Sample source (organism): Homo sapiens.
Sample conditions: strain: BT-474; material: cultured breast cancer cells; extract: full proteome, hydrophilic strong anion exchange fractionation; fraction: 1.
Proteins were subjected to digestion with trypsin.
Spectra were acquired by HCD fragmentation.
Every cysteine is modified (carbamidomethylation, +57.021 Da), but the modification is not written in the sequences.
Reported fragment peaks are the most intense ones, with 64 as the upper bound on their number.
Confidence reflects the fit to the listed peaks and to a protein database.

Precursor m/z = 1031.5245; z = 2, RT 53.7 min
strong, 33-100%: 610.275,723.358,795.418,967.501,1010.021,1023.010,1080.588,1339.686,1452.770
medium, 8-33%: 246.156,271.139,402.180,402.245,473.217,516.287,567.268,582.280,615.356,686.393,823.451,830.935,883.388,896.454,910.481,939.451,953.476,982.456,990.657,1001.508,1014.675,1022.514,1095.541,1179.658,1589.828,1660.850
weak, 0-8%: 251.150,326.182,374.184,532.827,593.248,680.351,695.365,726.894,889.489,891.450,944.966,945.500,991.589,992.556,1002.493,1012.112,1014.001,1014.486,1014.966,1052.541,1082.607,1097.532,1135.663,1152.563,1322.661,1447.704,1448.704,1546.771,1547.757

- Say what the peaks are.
  y13 1339.69
y10 967.50
precursor-NH3++ 1023.01
b5 610.28
y14 1452.77
y15++ 795.42
y11 1080.59
b6 723.36
y18++ 953.48
y12 1179.66
b3 402.18
y15 1589.83
b9 1095.54
b2 271.14
b8 982.46
b4 473.22
b7 883.39
y8 823.45
y9 910.48
y7 686.39
y16++ 830.94
y5 516.29
precursor-H2O++ 1022.51
y17++ 896.45
y6 615.36
a5 582.28
y2 246.16
y4 402.25
a6 695.37
a3 374.18
b10 1152.56
b14 1546.77
y18-NH3++ 944.97
y14++ 726.89
b5-NH3 593.25
y13-NH3 1322.66
internal HL 251.15

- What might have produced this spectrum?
  1) (+43.01)-INMAHLCVIGSHAVNGVAR | 0.99

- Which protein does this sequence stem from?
  Glycogen phosphorylase, brain form (PYGB, P11216), residues 440 to 458.

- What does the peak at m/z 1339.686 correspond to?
  The signal at m/z 1339.686 is annotated y13: the last 13 residues (CVIGSHAVNGVAR), charge 1+.

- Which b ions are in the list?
  b2, b3, b4, b5, b6, b7, b8, b9, b10 and b14.